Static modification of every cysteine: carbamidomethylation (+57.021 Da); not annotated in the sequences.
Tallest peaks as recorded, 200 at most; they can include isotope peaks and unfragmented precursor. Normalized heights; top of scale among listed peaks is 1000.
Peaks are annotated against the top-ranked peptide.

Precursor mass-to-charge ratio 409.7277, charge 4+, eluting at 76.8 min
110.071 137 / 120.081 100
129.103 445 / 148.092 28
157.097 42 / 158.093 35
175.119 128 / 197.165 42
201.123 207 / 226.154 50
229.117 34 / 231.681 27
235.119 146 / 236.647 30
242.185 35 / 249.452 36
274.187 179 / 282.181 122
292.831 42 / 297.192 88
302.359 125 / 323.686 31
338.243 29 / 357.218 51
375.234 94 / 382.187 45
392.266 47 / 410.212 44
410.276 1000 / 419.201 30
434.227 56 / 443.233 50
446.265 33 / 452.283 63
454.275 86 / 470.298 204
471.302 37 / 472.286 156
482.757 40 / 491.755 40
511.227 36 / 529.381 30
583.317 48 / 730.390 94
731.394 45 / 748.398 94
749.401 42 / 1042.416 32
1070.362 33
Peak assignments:
175.119: y1 +R
274.187: y2 +V
375.234: y3 +T
472.286: y4 +P
236.647: y4^2
748.398: y6 +FE
443.233: y7^2 +H
491.755: y8^2 +P
229.117: b2 +DL
357.218: b3 +K
470.298: b4 +L
158.093: y1-NH3
454.275: y4-H2O
583.317: y5-H2O
730.390: y6-H2O
434.227: y7-H2O^2
482.757: y8-H2O^2
452.283: b4-H2O
201.123: a2
235.119: internal PH
242.185: internal LK
382.187: internal PHF
419.201: internal PSPH
511.227: internal PHFE
110.071: imm. H
120.081: imm. F
471.302: b4 M+1
731.394: y6-H2O M+1
749.401: y6 M+1
Likeliest peptide: DLKLPSPHFEPTVR
Match confidence: 99%
Formula: C75H118N20O21
Calculated monoisotopic mass: 1634.8780 Da
Precursor mass error: +2.2 ppm
Bonds covered: 10 of 13
Protein: Large ribosomal subunit protein bL27m (MRP7, P12687)
Protein positions: 114-127
Organism: Saccharomyces cerevisiae
Neutral mass: 1634.882 Da
Residues whose order the peaks leave open: D1-L2, P5-S6, F9-E10

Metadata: The biological source of the sample is Saccharomyces cerevisiae. Conditions of this sample: material: isolated mitochondria; extract: digitonin-solubilised protein complexes, blue native gel slice; fraction: gel slice 113. Peptides were produced with trypsin as the protease. The spectra were recorded on Orbitrap Exploris 480.